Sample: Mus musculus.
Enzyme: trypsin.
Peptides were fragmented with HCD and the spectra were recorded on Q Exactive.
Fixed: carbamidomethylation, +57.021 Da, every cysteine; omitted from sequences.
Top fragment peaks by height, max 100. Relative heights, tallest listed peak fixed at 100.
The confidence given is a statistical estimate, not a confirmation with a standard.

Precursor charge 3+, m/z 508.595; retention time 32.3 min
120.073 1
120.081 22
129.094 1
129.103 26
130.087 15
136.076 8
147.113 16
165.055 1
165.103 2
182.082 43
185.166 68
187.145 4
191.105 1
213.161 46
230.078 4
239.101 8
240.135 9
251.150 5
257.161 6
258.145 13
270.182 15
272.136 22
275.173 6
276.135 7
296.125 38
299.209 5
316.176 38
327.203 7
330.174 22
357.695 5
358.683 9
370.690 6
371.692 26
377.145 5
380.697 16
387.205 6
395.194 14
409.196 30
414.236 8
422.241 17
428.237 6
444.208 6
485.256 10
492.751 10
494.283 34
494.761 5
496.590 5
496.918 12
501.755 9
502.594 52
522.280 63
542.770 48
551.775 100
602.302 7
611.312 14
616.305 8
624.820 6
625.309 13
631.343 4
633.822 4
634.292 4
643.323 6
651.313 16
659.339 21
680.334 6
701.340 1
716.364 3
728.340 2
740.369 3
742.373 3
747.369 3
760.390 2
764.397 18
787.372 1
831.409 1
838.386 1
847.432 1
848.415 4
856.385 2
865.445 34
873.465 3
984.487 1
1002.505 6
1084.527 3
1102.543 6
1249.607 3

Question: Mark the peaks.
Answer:
y1 +K 147.113
y2 +Q 275.173
y3 +F 422.241
y5 +ND 651.313
y6 +L 764.397
y7 +T 865.445
y8 +H 1002.505
y8^2 501.755
b2 +RD 272.136
b3 +H 409.196
b4 +L 522.280
b5 +H 659.339
b5^2 330.174
b6 +T 760.390
b6^2 380.697
b7 +L 873.465
b9 +ND 1102.543
b9^2 551.775
b10 +F 1249.607
b10^2 625.309
y1-18 129.103
y1-17 130.087
y2-18 257.161
y2-17 258.145
y6-17 747.369
y7-18 847.432
y7-17 848.415
y8-18 984.487
y8-18^2 492.751
b6-18 742.373
b6-18^2 371.692
b7-18^2 428.237
b8-18^2 485.256
b9-18 1084.527
b9-18^2 542.770
b10-18^2 616.305
b11-18^2 680.334
a4 494.283
a5 631.343
precursor-18^3 502.594
int(ND) 230.078
int(HL) 251.150
int(FQ) 276.135
int(NDF) 377.145
int(TLND) 444.208
imm F 120.081

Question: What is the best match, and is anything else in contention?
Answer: RDHLHTLNDFQK
Confidence in the match: 0.99

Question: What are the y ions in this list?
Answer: y1, y2, y3, y5, y6, y7 and y8.